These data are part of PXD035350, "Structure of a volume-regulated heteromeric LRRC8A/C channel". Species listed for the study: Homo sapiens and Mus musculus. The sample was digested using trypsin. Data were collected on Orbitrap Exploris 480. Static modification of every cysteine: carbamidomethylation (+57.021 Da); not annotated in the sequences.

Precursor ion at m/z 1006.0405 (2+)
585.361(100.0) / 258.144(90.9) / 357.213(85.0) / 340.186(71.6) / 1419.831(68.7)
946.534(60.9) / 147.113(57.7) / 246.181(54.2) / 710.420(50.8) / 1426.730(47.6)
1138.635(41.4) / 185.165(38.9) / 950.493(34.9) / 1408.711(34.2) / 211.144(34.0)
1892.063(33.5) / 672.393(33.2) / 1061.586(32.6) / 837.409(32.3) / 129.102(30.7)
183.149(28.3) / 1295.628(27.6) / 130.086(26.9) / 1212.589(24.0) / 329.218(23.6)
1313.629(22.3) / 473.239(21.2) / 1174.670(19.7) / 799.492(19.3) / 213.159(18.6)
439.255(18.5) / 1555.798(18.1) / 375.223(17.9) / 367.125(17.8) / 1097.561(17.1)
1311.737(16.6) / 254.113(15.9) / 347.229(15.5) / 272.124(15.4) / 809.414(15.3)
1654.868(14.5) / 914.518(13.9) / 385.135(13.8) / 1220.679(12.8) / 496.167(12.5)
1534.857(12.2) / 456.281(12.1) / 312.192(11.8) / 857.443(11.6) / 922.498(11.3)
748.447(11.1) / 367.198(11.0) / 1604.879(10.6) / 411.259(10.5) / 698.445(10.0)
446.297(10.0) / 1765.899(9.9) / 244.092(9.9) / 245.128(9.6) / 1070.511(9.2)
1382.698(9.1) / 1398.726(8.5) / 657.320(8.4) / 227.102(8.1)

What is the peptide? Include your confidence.
SGLVVEDHLFDTLPLEVK (0.99)

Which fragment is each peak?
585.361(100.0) y5+ / 258.144(90.9) b3+ / 357.213(85.0) b4+ / 340.186(71.6) PLE internal / 1419.831(68.7) n/a
946.534(60.9) n/a / 147.113(57.7) y1+ / 246.181(54.2) y2+ / 710.420(50.8) n/a / 1426.730(47.6) b13+
1138.635(41.4) n/a / 185.165(38.9) n/a / 950.493(34.9) b9+ / 1408.711(34.2) b13-H2O+ / 211.144(34.0) LP internal
1892.063(33.5) n/a / 672.393(33.2) n/a / 1061.586(32.6) y9+ / 837.409(32.3) b8+ / 129.102(30.7) y1-H2O+
183.149(28.3) LP-CO internal / 1295.628(27.6) b12-H2O+ / 130.086(26.9) y1-NH3+ / 1212.589(24.0) b11+ / 329.218(23.6) a4+
1313.629(22.3) b12+ / 473.239(21.2) n/a / 1174.670(19.7) y10+ / 799.492(19.3) y7+ / 213.159(18.6) n/a
439.255(18.5) PLEV internal / 1555.798(18.1) y13+ / 375.223(17.9) y3+ / 367.125(17.8) n/a / 1097.561(17.1) b10+
1311.737(16.6) y11+ / 254.113(15.9) n/a / 347.229(15.5) n/a / 272.124(15.4) n/a / 809.414(15.3) a8+
1654.868(14.5) y14+ / 914.518(13.9) y8+ / 385.135(13.8) n/a / 1220.679(12.8) n/a / 496.167(12.5) n/a
1534.857(12.2) n/a / 456.281(12.1) b5+ / 312.192(11.8) TLP internal / 857.443(11.6) n/a / 922.498(11.3) a9+
748.447(11.1) n/a / 367.198(11.0) n/a / 1604.879(10.6) n/a / 411.259(10.5) n/a / 698.445(10.0) y6+
446.297(10.0) n/a / 1765.899(9.9) b16+ / 244.092(9.9) n/a / 245.128(9.6) n/a / 1070.511(9.2) n/a
1382.698(9.1) n/a / 1398.726(8.5) a13+ / 657.320(8.4) b12++ / 227.102(8.1) n/a
Probably co-isolated: LVQNGTEPSSLPFLDPNARPLVPEVSIK [z=3] - b2+ 213.159, y3+ 347.229, y4+ 446.297, y6+ 672.393, y13+ 1419.831, y14+ 1534.857, y17+ 1892.063